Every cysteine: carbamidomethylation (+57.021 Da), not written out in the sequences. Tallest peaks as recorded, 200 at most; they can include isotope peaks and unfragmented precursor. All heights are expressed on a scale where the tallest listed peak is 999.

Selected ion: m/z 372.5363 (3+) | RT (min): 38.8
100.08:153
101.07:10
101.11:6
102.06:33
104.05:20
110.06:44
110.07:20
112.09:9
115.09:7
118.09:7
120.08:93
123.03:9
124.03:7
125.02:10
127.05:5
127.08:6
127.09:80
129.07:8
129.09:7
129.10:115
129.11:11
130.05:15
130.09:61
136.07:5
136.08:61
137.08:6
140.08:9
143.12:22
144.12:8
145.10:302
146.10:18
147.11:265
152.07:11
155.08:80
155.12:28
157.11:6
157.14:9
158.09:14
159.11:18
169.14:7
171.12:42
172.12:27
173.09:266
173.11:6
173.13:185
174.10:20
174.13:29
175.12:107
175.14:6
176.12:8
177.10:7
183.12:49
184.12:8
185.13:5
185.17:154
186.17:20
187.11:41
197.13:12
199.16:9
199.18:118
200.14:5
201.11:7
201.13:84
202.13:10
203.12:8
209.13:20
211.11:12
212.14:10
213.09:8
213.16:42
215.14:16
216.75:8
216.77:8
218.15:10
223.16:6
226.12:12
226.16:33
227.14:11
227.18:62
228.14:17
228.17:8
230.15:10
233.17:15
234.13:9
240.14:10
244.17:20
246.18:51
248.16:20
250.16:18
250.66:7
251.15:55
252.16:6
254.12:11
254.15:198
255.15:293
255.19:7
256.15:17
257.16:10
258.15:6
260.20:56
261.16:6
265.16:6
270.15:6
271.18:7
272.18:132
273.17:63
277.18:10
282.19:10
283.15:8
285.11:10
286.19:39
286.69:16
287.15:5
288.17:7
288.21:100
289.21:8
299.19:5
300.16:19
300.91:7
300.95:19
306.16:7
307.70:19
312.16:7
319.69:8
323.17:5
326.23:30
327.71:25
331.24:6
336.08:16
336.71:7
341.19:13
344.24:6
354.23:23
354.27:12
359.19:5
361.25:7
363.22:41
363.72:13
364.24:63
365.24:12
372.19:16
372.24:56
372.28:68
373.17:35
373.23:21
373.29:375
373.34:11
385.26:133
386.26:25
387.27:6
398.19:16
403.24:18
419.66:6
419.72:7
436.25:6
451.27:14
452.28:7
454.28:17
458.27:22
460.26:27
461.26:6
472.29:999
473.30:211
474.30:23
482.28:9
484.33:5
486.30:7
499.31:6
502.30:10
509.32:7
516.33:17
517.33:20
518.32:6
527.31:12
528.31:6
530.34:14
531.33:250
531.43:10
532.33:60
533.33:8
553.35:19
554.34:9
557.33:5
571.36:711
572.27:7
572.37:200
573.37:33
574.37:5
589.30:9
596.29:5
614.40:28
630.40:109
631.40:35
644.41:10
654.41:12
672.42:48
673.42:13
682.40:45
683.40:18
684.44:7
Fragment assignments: 102.06 -> imm(E), 110.07 -> imm(H), 112.09 -> imm(R-NH3), 129.11 -> imm(R), 136.08 -> imm(Y), 137.08 -> imm(Y)+i, 157.11 -> y1-H2O, 158.09 -> y1-NH3, 175.12 -> y1, 176.12 -> y1+i, 223.16 -> a2, 251.15 -> b2, 252.16 -> b2+i, 255.15 -> b4-H2O(2+), 271.18 -> y2-NH3, 288.21 -> y2, 289.21 -> y2+i, 364.24 -> b3, 365.24 -> b3+i, 403.24 -> y3, 460.26 -> y4, 461.26 -> y4+i, 499.31 -> a4, 527.31 -> b4, 528.31 -> b4+i, 589.30 -> y5
Assignment: IHIYEGDLR
Reliability: 0.90
Modified residues: none
Chemical formula: C50H78N14O15
Monoisotopic mass: 1114.5771 Da
Precursor error: +8.9 ppm
Cleavages seen: 7 of 8
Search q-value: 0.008
Order not fixed by the main ion series: I1-H2

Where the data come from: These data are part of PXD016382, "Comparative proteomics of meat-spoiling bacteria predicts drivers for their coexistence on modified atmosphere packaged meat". Experimental condition: material: bacterial cells; medium: meat simulation medium; time: exponential growth phase. The protease used was trypsin. Mass spectrometer: Q Exactive HF-X. Fragmentation method: HCD.